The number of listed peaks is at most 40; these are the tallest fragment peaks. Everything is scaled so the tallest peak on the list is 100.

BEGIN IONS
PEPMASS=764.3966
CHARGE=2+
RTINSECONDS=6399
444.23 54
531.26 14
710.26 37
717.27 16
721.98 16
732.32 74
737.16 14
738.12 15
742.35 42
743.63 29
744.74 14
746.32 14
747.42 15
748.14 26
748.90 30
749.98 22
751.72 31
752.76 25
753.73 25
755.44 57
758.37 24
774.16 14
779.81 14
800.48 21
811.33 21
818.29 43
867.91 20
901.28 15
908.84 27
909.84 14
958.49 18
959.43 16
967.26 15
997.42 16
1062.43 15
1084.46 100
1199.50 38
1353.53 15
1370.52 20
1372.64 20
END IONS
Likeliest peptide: (+229.16)-VDSWTPFYQR (confidence 99%)
Calculated mass: 1526.7721 Da | Precursor mass error: +4.3 ppm | Cleavages seen: 7 of 9 | Organism: Homo sapiens | Measured neutral mass: 1526.779 Da
Assigned peaks: 710.26 (y5), 811.33 (y6), 997.42 (y7), 1084.46 (y8), 1199.50 (y9), 444.23 (b2), 531.26 (b3), 717.27 (b4), 818.29 (b5), 1062.43 (b7), 1353.53 (b9), 755.44 (precursor-18^2)

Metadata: Source organism: Homo sapiens. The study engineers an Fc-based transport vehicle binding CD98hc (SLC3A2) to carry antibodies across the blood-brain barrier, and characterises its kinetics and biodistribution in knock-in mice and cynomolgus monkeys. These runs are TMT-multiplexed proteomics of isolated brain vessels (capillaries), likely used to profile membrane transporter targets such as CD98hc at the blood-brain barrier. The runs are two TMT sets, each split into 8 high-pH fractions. Peptides were generated by digestion with trypsin. The peptide ions were fragmented by CID; the mass spectrometer was Orbitrap Fusion. The fragment scans are low resolution (about ±0.5 m/z).